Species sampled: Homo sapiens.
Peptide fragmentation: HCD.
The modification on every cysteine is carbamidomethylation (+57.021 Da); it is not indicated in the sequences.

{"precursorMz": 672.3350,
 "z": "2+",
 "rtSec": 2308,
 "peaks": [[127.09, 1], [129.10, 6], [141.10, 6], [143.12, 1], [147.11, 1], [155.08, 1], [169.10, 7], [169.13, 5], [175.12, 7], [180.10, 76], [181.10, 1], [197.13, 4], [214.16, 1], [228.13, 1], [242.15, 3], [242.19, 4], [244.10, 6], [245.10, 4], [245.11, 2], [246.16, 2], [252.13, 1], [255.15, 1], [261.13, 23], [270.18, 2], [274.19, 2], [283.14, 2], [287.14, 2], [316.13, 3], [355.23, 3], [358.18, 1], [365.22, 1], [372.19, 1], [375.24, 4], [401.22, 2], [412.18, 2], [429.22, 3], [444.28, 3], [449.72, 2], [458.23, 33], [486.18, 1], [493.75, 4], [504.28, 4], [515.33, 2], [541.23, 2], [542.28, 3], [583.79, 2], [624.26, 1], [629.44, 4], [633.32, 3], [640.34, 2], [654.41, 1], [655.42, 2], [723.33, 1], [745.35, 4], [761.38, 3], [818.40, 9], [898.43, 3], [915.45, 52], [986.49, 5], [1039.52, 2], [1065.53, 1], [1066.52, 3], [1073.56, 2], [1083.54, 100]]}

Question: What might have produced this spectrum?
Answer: IM(ox)PAPGQEETVR
How sure: 99%

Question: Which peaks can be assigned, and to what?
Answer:
127.09	internal PG-CO
141.10	internal PA-CO
155.08	internal PG
169.10	internal PA
175.12	y1
197.13	b2-CH4SO
245.10	internal M(ox)P
261.13	b2
274.19	y2
283.14	internal PGQ
316.13	internal M(ox)PA
358.18	b3
365.22	b4-CH4SO
372.19	y6-H2O 2+
375.24	y3
401.22	a4
412.18	internal PGQE
429.22	b4
449.72	y8-NH3 2+
458.23	y8 2+
493.75	y9 2+
504.28	y4
541.23	internal PGQEE
542.28	y10 2+
633.32	y5
640.34	precursor-CH4SO 2+
761.38	y6
818.40	y7
898.43	y8-NH3
915.45	y8
986.49	y9
1065.53	y10-H2O
1066.52	y10-NH3
1083.54	y10

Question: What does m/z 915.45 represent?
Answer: Assignment for m/z 915.45: y8, i.e. the last 8 residues (PGQEETVR), charge 1+.

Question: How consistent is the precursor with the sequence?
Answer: The deviation from the calculated m/z of 672.3348 is +0.3 ppm.

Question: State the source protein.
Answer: Lipoma-preferred partner (LPP, Q93052), residues 543 to 554.

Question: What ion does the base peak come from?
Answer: The peak at m/z 1083.54 comes from y10, that is, the last 10 residues (PAPGQEETVR), charge 1+.